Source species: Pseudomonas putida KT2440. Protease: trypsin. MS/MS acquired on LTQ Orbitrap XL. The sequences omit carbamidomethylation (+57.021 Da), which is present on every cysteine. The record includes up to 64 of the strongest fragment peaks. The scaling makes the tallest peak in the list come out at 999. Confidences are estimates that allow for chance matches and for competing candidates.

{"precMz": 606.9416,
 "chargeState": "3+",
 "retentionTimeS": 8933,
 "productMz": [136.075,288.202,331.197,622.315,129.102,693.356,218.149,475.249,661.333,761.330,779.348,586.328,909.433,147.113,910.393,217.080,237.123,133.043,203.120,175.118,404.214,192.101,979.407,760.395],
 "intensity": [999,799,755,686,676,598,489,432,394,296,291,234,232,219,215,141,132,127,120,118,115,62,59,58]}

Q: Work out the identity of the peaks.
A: y1 +K = 147.113, y2 +A = 218.149, y4 +AD = 404.214, y5 +A = 475.249, y6 +F = 622.315, y7 +A = 693.356, y9 +SE = 909.433, b7 = 779.348, b8 +M = 910.393, y1-H2O = 129.102, b7-H2O = 761.330, b9-H2O = 979.407, SE internal = 217.080

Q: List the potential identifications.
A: EAMRGFSMSEAFAADAK [0.99]